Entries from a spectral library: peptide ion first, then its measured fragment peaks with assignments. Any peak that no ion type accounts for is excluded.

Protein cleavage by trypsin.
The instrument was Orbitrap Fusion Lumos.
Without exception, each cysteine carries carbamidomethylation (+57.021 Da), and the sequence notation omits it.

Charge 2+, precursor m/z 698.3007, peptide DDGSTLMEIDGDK
- mz[129.1021]=10 y1-H2O
- mz[147.1127]=11 y1
- mz[187.1438]=8 int(TL-CO)
- mz[197.1286]=6 int(TL-H2O)
- mz[203.0661]=22 a2
- mz[215.1388]=9 int(TL)
- mz[231.0609]=53 b2
- mz[261.0904]=12 int(ME)
- mz[288.0827]=38 b3
- mz[319.1608]=45 y3
- mz[357.1042]=13 b4-H2O
- mz[374.1732]=8 int(LME)
- mz[375.1161]=6 b4
- mz[434.1873]=54 y4
- mz[458.1513]=14 b5-H2O
- mz[489.1982]=6 int(MEID)
- mz[547.2723]=35 y5
- mz[571.2375]=6 b6-H2O
- mz[658.3040]=12 y6-H2O
- mz[676.3141]=49 y6
- mz[807.3539]=100 y7
- mz[920.4387]=54 y8
- mz[1021.4858]=44 y9
- mz[1165.5363]=16 y11
Confidence: 0.99

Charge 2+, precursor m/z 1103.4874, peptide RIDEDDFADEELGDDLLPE
- mz[102.0546]=4 Imm-E
- mz[120.0805]=2 Imm-F
- mz[148.0597]=2 y1
- mz[173.0549]=2 int(GD)
- mz[245.1129]=100 y2
- mz[286.1396]=2 int(LGD)
- mz[288.0822]=3 int(GDD)
- mz[358.1978]=5 y3
- mz[374.1200]=4 int(DEE)
- mz[385.2169]=10 b3
- mz[401.1672]=9 int(LGDD)
- mz[514.2593]=6 b4
- mz[539.2261]=3 b9++
- mz[629.2861]=12 b5
- mz[744.3176]=21 b6
- mz[891.3843]=6 b7
- mz[934.4262]=3 a8
- mz[962.4190]=20 b8
- mz[1077.4487]=34 b9
- mz[1206.4890]=11 b10
- mz[1335.5289]=29 b11
- mz[1735.6848]=14 b15
Confidence: 0.99

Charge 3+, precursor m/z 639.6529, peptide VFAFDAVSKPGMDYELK
- mz[120.0807]=73 Imm-F
- mz[129.1021]=24 y1-H2O
- mz[130.0862]=5 y1-NH3
- mz[147.1126]=10 y1
- mz[187.0713]=5 int(DA)
- mz[191.1177]=17 int(FA-CO)
- mz[216.1340]=18 int(SK)
- mz[219.1134]=13 int(FA)
- mz[219.1488]=65 a2
- mz[247.1437]=36 b2
- mz[260.1965]=16 y2
- mz[263.1026]=11 int(FD)
- mz[286.1416]=5 int(DAV)
- mz[318.1805]=10 b3
- mz[334.1391]=41 int(AFD)
- mz[401.1474]=8 int(PGMD)
- mz[405.1729]=22 int(AFDA)
- mz[693.2523]=14 int(PGMDYE)
- mz[855.3896]=7 y7
- mz[934.4329]=7 y8-H2O
- mz[952.4429]=100 y8
- mz[1080.5374]=15 y9
- mz[1167.5688]=36 y10
- mz[1266.6359]=13 y11
- mz[1337.6749]=13 y12
- mz[1452.6985]=12 y13
- mz[1599.7687]=15 y14
- mz[1670.8047]=22 y15
Confidence: 0.99

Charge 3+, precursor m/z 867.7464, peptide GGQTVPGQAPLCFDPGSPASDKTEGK
- mz[101.0708]=12 Imm-Q
- mz[115.0501]=5 b2
- mz[243.1085]=12 b3
- mz[283.1395]=35 int(PGQ)
- mz[297.1548]=19 int(QAP)
- mz[326.1452]=50 b4-H2O
- mz[344.1552]=14 b4
- mz[354.1762]=33 int(PGQA)
- mz[371.1714]=7 int(PLC)
- mz[423.1332]=8 int(CFD)
- mz[425.2120]=25 b5-H2O
- mz[434.2230]=10 y4
- mz[443.2253]=6 b5
- mz[562.3184]=12 y5
- mz[564.3113]=7 int(PGQAPL)
- mz[633.2659]=32 int(PLCFD)
- mz[764.3810]=6 y7
- mz[914.4558]=6 y9-H2O
- mz[932.4667]=37 y9
- mz[1076.5284]=7 y11
- mz[1155.5564]=8 y12-H2O
- mz[1156.5443]=6 y12-NH3
- mz[1173.5725]=100 y12
- mz[1288.6122]=5 y13
- mz[1805.8312]=20 y17
- mz[1876.8684]=5 y18
- mz[2159.0049]=34 y21
Confidence: 0.99